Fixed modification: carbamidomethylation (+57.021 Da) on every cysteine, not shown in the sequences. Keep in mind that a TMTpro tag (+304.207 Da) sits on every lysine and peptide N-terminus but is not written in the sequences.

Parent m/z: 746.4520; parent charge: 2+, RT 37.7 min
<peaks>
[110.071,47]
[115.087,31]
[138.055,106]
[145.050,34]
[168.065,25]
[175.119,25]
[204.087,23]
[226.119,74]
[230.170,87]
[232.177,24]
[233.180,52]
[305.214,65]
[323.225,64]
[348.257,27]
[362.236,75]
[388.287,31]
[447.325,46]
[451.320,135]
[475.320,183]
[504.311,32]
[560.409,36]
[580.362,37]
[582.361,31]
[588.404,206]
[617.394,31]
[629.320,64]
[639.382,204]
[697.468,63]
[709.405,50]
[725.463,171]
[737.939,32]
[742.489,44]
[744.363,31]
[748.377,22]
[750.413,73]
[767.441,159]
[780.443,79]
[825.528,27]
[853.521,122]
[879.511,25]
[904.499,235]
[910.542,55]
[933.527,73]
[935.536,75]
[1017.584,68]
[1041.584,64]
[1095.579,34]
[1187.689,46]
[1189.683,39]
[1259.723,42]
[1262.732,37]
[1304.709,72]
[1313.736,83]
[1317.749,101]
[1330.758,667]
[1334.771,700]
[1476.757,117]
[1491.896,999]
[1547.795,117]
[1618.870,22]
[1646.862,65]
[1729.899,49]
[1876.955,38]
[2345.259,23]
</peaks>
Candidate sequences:
- GLIHQGMK - 99%
PTMs: only the fixed ones | Calculated monoisotopic mass: 1490.8888 Da | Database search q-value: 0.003 | Precursor neutral mass: 1490.889 Da | Specificity: one end was not made by the enzyme
Peak annotations:
ion	m/z
parent+	1491.896
y5+	904.499
b3+	588.404
y3+	639.382
b2+	475.320
b4+	725.463
y4+	767.441
y1+	451.320
b5+	853.521
b1+	362.236
y4-NH3+	750.413
y6+	1017.584
cleaved tag	305.214
b7+	1041.584
a4+	697.468
b6+	910.542
imm H	110.071
a2+	447.325
a3+	560.409
parent-NH3++	737.939
y2+	582.361
a5+	825.528

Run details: Source organism: Rattus norvegicus. Sample conditions: material: hippocampus; time: aged (70 weeks old at start); tmt mix: ethanol gavage and water gavage rats; fraction: 15. Digestion protease: trypsin. What were the spectra measured on? Q Exactive HF.